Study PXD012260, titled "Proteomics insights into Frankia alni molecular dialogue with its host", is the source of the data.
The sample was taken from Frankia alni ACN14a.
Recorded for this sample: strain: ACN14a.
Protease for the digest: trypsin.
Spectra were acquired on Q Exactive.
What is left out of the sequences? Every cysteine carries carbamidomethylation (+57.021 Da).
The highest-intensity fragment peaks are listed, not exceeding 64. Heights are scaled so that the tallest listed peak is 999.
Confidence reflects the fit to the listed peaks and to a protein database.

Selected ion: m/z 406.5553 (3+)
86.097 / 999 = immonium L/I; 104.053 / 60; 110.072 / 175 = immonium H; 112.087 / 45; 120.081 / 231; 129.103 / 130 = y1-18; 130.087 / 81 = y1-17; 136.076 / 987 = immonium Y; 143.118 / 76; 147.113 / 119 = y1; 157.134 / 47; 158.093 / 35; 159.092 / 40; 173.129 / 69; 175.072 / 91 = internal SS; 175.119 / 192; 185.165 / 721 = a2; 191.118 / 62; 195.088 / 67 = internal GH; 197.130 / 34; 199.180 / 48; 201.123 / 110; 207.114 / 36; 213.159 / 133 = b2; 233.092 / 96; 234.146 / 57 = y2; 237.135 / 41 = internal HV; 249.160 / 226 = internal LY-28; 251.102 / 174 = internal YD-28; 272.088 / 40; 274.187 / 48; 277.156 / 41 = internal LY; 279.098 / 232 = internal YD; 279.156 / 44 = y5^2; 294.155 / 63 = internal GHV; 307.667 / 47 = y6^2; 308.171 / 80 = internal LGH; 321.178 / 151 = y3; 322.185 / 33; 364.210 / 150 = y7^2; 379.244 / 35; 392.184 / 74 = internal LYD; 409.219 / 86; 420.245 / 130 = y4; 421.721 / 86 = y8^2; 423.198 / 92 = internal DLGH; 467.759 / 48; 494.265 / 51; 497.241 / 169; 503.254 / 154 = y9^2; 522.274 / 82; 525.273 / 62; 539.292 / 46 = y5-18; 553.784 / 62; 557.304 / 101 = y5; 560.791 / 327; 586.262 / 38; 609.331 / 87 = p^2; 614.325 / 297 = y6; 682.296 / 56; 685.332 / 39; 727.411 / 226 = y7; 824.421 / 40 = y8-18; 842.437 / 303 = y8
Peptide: VLYDLGHVSSK (confident)
PTMs: none; Bond coverage: 9 of 10; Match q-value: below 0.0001; From protein: Leucine--tRNA ligase (leuS, Q0RCJ1); Taxon: Frankia alni; Precursor neutral mass: 1216.644 Da